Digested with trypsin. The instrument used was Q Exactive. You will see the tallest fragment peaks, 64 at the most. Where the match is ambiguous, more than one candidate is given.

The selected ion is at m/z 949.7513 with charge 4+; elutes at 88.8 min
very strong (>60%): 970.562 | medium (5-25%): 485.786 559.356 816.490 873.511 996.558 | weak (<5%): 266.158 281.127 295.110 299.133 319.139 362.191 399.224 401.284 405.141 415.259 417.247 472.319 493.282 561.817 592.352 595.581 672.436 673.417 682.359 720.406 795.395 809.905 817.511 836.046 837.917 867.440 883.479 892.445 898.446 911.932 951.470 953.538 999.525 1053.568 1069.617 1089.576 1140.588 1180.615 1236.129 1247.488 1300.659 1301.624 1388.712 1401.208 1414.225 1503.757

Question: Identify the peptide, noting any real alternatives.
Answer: HKNIVQYLGSFSENGFIKIFM[Oxidation]EQVPGGSLSALLR
Confidence: confident

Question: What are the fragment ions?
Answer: 266.158: b2+, 295.110: int. FM[Oxidation], 299.133: int. PGGS, 319.139: int. NGF, 362.191: b3-H2O+, 401.284: y3+, 405.141: int. M[Oxidation]EQ, 472.319: y4+, 485.786: y10++, 493.282: b4+, 559.356: y5+, 561.817: b10-H2O++, 592.352: b5+, 672.436: y6+, 720.406: b6+, 816.490: y8+, 837.917: b15++, 873.511: y9+, 883.479: b7+, 953.538: y10-NH3+, 970.562: y10+, 996.558: b8+, 1053.568: b9+, 1069.617: y11+, 1140.588: b10+, 1503.757: b13+

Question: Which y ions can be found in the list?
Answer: y3, y4, y5, y6, y8, y9, y10 and y11.

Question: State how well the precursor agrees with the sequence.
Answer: The calculated m/z is 949.7527, so the error is -1.5 ppm.

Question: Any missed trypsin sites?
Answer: missed=2; after K2 and K18.